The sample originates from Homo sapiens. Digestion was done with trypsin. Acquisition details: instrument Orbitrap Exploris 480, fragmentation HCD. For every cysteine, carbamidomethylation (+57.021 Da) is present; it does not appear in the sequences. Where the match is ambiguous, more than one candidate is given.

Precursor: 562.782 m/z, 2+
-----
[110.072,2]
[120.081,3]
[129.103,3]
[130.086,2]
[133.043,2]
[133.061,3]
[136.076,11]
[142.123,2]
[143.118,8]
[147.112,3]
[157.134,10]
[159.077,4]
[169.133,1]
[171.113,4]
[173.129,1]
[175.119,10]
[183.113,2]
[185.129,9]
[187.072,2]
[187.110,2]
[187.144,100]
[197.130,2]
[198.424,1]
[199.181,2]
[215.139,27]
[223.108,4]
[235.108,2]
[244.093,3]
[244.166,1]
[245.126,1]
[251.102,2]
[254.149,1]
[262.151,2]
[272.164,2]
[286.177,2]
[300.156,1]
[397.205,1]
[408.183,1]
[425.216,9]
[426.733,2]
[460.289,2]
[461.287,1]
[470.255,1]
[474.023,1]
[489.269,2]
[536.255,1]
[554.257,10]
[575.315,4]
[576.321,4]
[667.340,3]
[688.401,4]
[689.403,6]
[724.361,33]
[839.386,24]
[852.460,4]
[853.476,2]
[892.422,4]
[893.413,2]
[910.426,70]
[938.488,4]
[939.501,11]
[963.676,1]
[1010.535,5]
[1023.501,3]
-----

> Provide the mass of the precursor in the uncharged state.
1123.549 Da, i.e. (m/z − 1.00728) × 2.

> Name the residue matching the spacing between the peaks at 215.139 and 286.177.
The spacing of 71.038 matches alanine (A), whose residue mass is 71.037.

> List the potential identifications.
{"TLADGLEYSR": "99%"}

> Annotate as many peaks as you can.
187.14 a2, 910.43 y8, 724.36 y6, 215.14 b2, 839.39 y7, 136.08 immonium Y, 157.13 int LA-CO, 554.26 y4, 175.12 y1, 425.22 y3, 185.13 int LA, 143.12 int GL-CO, 223.11 int YS-CO, 159.08 int AD-CO, 171.11 int GL, 892.42 y8-H2O, 667.34 y5, 244.09 int ADG, 1023.50 y9, 197.13 b2-H2O, 286.18 b3, 262.15 y2, 187.07 int AD, 251.10 int YS, 408.18 y3-NH3, 300.16 int LAD, 245.13 y2-NH3

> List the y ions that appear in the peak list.
y1, y2, y3, y4, y5, y6, y7, y8 and y9.